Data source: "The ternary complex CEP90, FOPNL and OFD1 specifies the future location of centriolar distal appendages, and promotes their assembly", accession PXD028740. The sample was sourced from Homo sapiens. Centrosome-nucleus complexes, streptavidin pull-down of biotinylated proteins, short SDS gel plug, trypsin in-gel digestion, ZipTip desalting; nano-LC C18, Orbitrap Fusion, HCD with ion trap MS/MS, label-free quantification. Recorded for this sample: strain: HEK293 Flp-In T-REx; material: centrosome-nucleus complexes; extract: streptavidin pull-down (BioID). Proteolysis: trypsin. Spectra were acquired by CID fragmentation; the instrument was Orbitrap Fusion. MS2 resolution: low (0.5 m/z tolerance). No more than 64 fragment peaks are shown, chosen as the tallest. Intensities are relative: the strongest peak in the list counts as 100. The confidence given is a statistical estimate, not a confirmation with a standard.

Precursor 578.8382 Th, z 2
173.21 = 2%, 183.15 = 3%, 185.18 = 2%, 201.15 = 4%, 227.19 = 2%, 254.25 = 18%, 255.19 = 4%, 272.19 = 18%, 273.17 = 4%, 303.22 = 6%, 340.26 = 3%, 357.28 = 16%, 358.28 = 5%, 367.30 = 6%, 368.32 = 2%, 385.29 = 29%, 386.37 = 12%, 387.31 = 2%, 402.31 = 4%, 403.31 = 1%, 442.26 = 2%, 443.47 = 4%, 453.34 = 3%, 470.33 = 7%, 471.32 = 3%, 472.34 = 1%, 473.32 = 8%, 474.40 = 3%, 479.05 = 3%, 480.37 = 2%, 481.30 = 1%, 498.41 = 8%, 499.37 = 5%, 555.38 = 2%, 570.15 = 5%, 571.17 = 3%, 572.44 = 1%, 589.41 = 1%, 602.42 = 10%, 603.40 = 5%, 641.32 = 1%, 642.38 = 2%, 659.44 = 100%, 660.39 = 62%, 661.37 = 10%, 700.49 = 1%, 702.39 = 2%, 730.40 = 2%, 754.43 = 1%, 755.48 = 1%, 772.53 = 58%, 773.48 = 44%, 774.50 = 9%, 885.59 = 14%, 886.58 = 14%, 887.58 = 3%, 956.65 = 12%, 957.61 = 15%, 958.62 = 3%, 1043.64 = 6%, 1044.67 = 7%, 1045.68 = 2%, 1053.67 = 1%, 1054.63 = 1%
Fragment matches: y3 +GAR = 303.22, y4 +V = 402.31, y5 +A = 473.32, y6 +E = 602.42, y7 +G = 659.44, y8 +I = 772.53, y9 +L = 885.59, y9 2+ = 443.47, y10 +A = 956.65, y10 2+ = 479.05, y11 +S = 1043.64, b2 +LS = 201.15, b3 +A = 272.19, b4 +L = 385.29, b5 +I = 498.41, b6 +G = 555.38, b2-H2O = 183.15, b3-H2O = 254.25, b4-H2O = 367.30, b5-H2O = 480.37, a2 = 173.21, a4 = 357.28, y4 isotope = 403.31, y5 isotope = 474.40, y6 isotope = 603.40
Candidate sequences:
  LSALIGEAVGAR (0.99)
Modifications: none | Precursor mass error: +0.6 ppm | Explained intensity: 57% | Taxon: Homo sapiens